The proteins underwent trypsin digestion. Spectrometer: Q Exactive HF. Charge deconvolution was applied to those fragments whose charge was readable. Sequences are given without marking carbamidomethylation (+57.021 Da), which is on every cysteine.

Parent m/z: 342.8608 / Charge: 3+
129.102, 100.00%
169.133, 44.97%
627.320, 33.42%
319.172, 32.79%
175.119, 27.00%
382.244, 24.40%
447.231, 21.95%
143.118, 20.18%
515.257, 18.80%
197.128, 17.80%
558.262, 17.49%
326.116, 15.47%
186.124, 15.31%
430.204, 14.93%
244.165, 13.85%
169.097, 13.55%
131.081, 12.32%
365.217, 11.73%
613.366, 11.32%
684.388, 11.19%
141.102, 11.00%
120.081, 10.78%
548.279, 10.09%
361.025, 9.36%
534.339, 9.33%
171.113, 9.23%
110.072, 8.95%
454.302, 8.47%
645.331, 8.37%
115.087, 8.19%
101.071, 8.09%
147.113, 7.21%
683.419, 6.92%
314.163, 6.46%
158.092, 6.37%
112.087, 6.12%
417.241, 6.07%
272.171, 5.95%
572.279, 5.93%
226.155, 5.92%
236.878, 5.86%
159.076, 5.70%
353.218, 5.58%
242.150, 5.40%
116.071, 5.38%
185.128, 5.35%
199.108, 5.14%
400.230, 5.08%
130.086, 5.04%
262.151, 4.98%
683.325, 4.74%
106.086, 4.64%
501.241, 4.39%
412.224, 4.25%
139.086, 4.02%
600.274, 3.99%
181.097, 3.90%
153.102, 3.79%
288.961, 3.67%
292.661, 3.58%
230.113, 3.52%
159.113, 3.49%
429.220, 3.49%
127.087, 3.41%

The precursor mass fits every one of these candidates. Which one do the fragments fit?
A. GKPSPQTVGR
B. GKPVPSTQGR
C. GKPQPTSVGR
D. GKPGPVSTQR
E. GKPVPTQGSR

Choose E, GKPVPTQGSR.

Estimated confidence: near certain
Peaks accounted for:
175.119,y1
262.151,y2
319.172,y3
447.231,y4
548.279,y5
645.331,y6
186.124,b2
382.244,b4
158.092,y1-NH3
429.220,y4-H2O
430.204,y4-NH3
627.320,y6-H2O
314.163,y6-H2O 2+
412.224,y8-H2O 2+
169.097,b2-NH3
365.217,b4-NH3
101.071,Q immonium
112.087,R-NH3 immonium